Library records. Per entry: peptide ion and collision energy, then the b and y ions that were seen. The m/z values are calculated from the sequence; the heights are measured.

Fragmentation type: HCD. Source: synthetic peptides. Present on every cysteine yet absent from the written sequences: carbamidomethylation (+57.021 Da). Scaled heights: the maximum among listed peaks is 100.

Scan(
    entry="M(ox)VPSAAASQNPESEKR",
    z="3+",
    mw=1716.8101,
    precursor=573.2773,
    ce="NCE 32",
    mz=np.array([175.1190,247.1111,303.2139,344.1638,373.1956,430.2170,432.2565,494.2463,519.2885,537.7623,608.7994,644.3073,644.3180,648.3311,687.8340,731.3392,736.3604,745.3839,785.8947,859.4268,973.4407,987.4854,1074.5175,1145.5546,1216.5917,1287.6288,1374.6608]),
    intensity=np.array([5,20,6,1,8,2,1,1,5,3,7,11,11,2,12,1,100,26,1,11,1,5,13,8,4,2,2]),
    assignment=["y1","b2","y2","b3","y6^2","y7^2","y3","y8^2","y4","y9^2","y11^2","b7","y12^2","y5","y13^2","b8","y14^2","y6","y15^2","y7","b10","y8","y9","y10","y11","y12","y13"]
)

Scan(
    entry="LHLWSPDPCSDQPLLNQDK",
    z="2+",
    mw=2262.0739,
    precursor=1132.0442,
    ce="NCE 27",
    mz=np.array([251.1503,364.2343,504.2412,550.3137,617.3253,637.3456,813.8751,827.4622,849.4254,857.3911,950.4307,955.5208,1006.9727,1075.5022,1308.5677,1414.6631,1436.6263,1626.7428,1713.7748,1759.8472,1899.8541]),
    intensity=np.array([60,84,21,32,18,50,16,37,58,6,6,22,24,10,15,100,21,76,45,7,32]),
    assignment=["b2","b3","y4","b4","y5","b5","y14^2","y7","b7","y15^2","y16^2","y8","y17^2","y18^2","b11","y12","b12","y14","y15","b15","y16"]
)

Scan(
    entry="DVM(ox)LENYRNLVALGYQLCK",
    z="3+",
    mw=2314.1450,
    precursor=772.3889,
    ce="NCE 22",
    mz=np.array([147.1128,215.1026,307.1435,362.1380,420.2275,441.2311,475.2221,476.7497,519.2397,526.2839,548.2861,576.2611,604.2647,632.8032,682.3373,711.3494,717.8559,768.3709,774.3979,799.4296,802.9087,856.4510,881.4550,884.4404,920.9724,948.4697,952.4921,977.5144,1005.0117,1037.4720,1051.0321,1051.5604,1085.0270,1151.5150,1264.5990,1363.6675,1434.7046,1547.7887]),
    intensity=np.array([7,5,9,15,6,10,5,7,3,3,7,22,5,88,59,22,76,100,24,5,13,13,34,4,25,4,76,30,5,2,23,39,3,8,12,8,7,1]),
    assignment=["y1","b2","y2","b3","y3","y7^2","b4","y8^2","b8^2","y9^2","y4","b9^2","b5","b10^2","b11^2","y5","b12^2","y6","b13^2","y13^2","b14^2","y14^2","y7","b15^2","y15^2","b16^2","y8","y16^2","b17^2","b8","y17^2","y9","b18^2","b9","b10","b11","b12","b13"]
)

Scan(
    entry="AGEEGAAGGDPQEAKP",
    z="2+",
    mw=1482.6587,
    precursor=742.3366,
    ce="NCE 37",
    mz=np.array([116.0706,129.0659,244.1656,258.1085,315.2027,387.1510,444.1725,444.2453,515.2096,572.3038,586.2467,669.3566,815.3166,841.4050,898.4265,912.3694,969.4636,1040.5007,1097.5222,1169.4706]),
    intensity=np.array([25,53,42,100,12,18,15,14,21,8,9,83,13,9,39,4,32,9,20,3]),
    assignment=["y1","b2","y2","b3","y3","b4","b5","y4","b6","y5","b7","y6","b10","y8","y9","b11","y10","y11","y12","b13"]
)

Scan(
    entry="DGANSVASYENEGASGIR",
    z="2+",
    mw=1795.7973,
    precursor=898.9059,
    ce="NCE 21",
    mz=np.array([175.1190,244.0928,345.2245,358.1357,432.2565,445.1678,544.2361,560.3151,615.2733,689.3577,702.3053,777.3632,803.4006,932.4432,1095.5065,1182.5386,1237.4967,1253.5757,1352.6440,1439.6761]),
    intensity=np.array([7,7,7,10,13,14,16,14,15,5,6,12,19,28,24,56,5,100,12,7]),
    assignment=["y1","b3","y3","b4","y4","b5","b6","y6","b7","y7","b8","y15^2","y8","y9","y10","y11","b12","y12","y13","y14"]
)

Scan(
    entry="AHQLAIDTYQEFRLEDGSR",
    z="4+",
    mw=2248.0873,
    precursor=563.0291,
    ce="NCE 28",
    mz=np.array([175.1190,209.1033,261.1452,317.6872,319.1725,337.1619,375.2007,412.8704,416.7172,425.7245,434.1994,450.2459,467.2249,490.2514,521.2831,554.7727,562.9581,571.2855,618.8020,634.3671,676.3260,700.3337,749.3940,750.8575,787.3915,808.3710,832.4272,850.4418,864.9130,900.4316,1013.5051]),
    intensity=np.array([3,9,3,1,17,9,2,1,5,6,6,15,3,22,53,47,6,3,100,16,3,37,14,29,1,44,9,11,5,1,1]),
    assignment=["y1","b2","b5^2","b6^2","y3","b3","b7^2","y10^3","y7^2","b8^2","y4","b4","y11^3","y8^2","b5","y9^2","b14^3","b10^2","y10^2","b6","y6","y11^2","b7","y12^2","b13^2","y13^2","y7","b8","y14^2","y15^2","b9"]
)

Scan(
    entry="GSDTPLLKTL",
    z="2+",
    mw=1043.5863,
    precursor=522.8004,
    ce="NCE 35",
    mz=np.array([132.1019,145.0608,233.1496,260.0877,342.7364,361.1354,361.2445,393.2602,457.2531,458.1881,474.3286,494.2897,571.2722,587.4127,684.3563,684.4655,785.5131,900.5400,913.4989]),
    intensity=np.array([23,39,40,36,60,57,89,6,2,1,41,2,3,18,4,100,8,3,5]),
    assignment=["y1","b2","y2","b3","y6^2","b4","y3","y7^2","b9^2","b5","y4","y9^2","b6","y5","b7","y6","y7","y8","b9"]
)

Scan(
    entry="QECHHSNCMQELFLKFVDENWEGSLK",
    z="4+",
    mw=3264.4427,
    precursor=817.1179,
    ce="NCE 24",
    mz=np.array([147.1128,258.1085,404.2504,438.1587,527.1849,533.2930,592.7051,656.7344,662.3144,697.3062,719.3723,726.3619,730.3290,768.6713,777.7978,782.9039,833.4152,851.3320,856.4381,904.4246,907.8740,912.9802,962.4578,977.5015,1041.5308,1077.4847,1176.5531,1323.6216]),
    intensity=np.array([41,28,37,20,30,30,44,41,28,15,44,50,17,15,76,34,52,72,83,35,58,89,76,100,88,91,57,65]),
    assignment=["y1","b2","y4","b10^3","b8^2","y5","b9^2","b10^2","y11^2","b16^3","y6","y12^2","b17^3","b18^3","b12^2","y13^2","y7","b13^2","y14^2","y22^3","b14^2","y15^2","y8","y16^2","y17^2","y9","y10","y11"]
)

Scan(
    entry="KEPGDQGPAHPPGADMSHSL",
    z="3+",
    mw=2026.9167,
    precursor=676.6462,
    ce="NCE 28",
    mz=np.array([110.0706,132.1019,219.1339,258.1448,355.1976,356.1928,380.6683,443.2249,457.7055,506.2318,509.2411,527.2460,557.7675,574.2654,574.7613,655.3046,658.8062,687.3170,689.2923,712.3260,727.8366,751.3463,760.3294,808.8597,817.3509,836.8729,837.3705,880.4159,885.8969,905.4023,914.4036,950.4182,1011.4564,1017.4749]),
    intensity=np.array([30,3,12,15,1,8,2,3,5,79,23,7,4,8,4,3,5,12,2,2,6,6,31,4,4,16,18,11,100,4,15,7,31,30]),
    assignment=["immonium H","y1","y2","b2","b3","y3","y7^2","y4","y9^2","y10^2","b10^2","b5","b11^2","y5","y11^2","b6","y13^2","y14^2","y6","b7","b15^2","y15^2","y7","y16^2","y8","b17^2","y17^2","b9","y18^2","b18^2","y9","y19^2","y10","b10"]
)

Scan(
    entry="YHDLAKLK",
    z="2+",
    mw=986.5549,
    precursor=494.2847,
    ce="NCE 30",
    mz=np.array([147.1128,260.1969,301.1295,388.2918,412.7531,416.1565,421.2320,459.3289,529.2405,572.4130,600.2776,687.4399,728.3726,841.4567]),
    intensity=np.array([66,16,78,6,100,21,38,6,6,17,11,88,12,40]),
    assignment=["y1","y2","b2","y3","y7^2","b3","b7^2","y4","b4","y5","b5","y6","b6","b7"]
)